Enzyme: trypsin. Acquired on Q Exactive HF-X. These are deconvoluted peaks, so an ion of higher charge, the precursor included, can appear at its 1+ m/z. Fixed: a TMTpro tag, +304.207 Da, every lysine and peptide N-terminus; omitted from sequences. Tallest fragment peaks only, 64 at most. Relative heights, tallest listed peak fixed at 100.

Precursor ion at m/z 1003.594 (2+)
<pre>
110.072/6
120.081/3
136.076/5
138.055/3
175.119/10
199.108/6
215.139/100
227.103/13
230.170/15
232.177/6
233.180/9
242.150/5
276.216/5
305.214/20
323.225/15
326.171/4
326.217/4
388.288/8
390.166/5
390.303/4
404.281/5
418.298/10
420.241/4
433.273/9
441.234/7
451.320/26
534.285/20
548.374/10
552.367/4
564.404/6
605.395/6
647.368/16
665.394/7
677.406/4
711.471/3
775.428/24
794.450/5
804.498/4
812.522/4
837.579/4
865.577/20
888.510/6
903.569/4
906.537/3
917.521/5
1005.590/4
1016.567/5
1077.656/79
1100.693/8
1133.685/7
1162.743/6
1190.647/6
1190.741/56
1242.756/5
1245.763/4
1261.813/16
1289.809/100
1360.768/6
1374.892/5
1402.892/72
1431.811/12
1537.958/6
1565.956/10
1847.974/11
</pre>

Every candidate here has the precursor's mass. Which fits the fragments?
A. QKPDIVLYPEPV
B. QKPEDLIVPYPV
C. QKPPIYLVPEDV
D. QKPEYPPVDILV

A
How many b and y ions match? 9 for A, 3 for B, 2 for C and 3 for D.

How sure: 99%
Assigned peaks:
136.08: imm(Y)
199.11: internal PE-28
215.14: y2
227.10: internal PE
305.21: tag ion
326.17: y3-18
390.17: internal YPE
433.27: b1
441.23: y4
837.58: a2
865.58: b2
1077.66: b4
1162.74: a5
1190.74: b5
1261.81: a6
1289.81: b6
1374.89: a7
1402.89: b7
1537.96: a8
1565.96: b8